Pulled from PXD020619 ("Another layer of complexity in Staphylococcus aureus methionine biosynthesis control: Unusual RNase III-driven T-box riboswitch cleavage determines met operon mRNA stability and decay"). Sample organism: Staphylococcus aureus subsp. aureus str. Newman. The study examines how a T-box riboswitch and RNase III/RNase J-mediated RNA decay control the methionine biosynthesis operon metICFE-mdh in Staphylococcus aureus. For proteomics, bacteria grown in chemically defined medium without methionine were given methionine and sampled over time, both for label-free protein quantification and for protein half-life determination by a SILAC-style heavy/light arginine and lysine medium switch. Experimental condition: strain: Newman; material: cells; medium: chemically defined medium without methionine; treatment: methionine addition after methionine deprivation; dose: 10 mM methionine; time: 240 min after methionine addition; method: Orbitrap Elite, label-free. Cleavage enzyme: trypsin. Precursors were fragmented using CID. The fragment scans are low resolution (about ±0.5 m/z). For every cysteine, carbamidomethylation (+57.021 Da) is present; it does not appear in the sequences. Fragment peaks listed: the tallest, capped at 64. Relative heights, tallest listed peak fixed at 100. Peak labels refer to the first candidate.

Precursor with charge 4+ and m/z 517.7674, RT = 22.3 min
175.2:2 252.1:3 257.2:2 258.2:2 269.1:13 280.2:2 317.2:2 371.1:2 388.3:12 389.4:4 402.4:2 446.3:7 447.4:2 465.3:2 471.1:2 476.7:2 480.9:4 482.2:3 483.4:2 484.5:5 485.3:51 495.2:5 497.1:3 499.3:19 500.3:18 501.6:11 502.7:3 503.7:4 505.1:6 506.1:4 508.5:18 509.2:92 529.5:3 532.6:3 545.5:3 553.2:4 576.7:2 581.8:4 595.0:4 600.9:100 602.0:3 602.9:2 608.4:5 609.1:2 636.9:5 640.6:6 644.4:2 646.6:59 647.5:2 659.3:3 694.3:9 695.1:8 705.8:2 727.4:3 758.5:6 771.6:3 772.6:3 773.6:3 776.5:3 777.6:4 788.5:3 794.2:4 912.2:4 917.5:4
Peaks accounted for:
y3	317.2
y4	446.3
y6	659.3
y7	788.5
y8	917.5
y11²⁺	636.9
y12²⁺	694.3
y13²⁺	758.5
y17³⁺	600.9
y18³⁺	646.6
b2	269.1
b5	482.2
b6	553.2
b14³⁺	508.5
y4 iso1	447.4
Best hit: MHGGVAKDNLKEENVEAVK, probability 0.99
Modifications: none | Molecular formula: C87H146N26O30S | Theoretical neutral mass: 2067.0419 Da | Mass error: -0.7 ppm | Explained intensity: 41% | Bonds covered: 12 of 18 | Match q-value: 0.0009 | Protein's organism: Staphylococcus aureus | Neutral mass: 2067.040 Da | Residues the ladder does not order: G3-V5, N9-K11, A17-K19